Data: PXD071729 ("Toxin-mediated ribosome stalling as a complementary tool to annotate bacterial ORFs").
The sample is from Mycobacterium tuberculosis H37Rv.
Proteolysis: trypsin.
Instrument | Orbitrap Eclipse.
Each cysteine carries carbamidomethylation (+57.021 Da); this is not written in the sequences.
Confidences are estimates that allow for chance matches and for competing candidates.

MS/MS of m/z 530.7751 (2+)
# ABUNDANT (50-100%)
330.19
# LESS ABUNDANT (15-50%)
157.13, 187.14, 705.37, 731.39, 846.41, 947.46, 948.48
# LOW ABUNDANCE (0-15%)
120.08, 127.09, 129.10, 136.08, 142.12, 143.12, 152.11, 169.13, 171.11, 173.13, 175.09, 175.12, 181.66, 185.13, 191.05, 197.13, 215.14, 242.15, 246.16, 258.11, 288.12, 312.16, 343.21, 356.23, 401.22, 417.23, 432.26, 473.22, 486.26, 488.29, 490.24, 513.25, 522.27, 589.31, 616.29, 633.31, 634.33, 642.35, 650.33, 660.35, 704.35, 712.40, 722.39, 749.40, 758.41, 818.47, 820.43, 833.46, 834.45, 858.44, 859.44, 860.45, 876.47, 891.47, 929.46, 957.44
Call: LTDAAVWER (confidence 0.99)
Bond coverage: 7 of 8; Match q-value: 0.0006; Taxon: Mycobacterium tuberculosis
Interpreted peaks: y1 +R = 175.12, y3 +WE = 490.24, y4 +V = 589.31, y5 +A = 660.35, y6 +A = 731.39, y7 +D = 846.41, y8 +T = 947.46, b2 +LT = 215.14, y3-NH3 = 473.22, b2-H2O = 197.13, b3-H2O = 312.16, a2 = 187.14, AAV internal = 242.15, DAA internal = 258.11, TDA internal = 288.12